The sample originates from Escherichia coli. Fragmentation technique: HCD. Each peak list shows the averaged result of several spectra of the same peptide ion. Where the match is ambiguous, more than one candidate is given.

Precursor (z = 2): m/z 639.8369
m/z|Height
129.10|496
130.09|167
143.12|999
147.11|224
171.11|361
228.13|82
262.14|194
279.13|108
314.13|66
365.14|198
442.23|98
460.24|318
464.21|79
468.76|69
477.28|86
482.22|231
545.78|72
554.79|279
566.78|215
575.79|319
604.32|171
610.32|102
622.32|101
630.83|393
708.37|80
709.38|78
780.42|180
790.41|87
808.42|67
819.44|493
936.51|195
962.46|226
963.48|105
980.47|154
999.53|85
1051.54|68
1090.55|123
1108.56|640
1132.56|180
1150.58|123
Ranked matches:
1) AVGDGVAVKPTDK with a sodium ion in place of a proton (+21.982 Da); the site is not settled (prob. 0.99)
Marked peaks:
y1-H2O 129.10
y1-NH3 130.09
a2 143.12
y1 147.11
b2 171.11
b3 228.13
y4-H2O 464.21
y9^2+ 468.76
y4 482.22
y11-H2O^2+ 545.78
y11^2+ 554.79
b12^2+ 566.78
y12^2+ 604.32
y5 610.32
prec-H2O^2+ 630.83
y6 709.38
y7 780.42
y9 936.51
y10 1051.54
y11-H2O 1090.55
y11 1108.56
b12 1132.56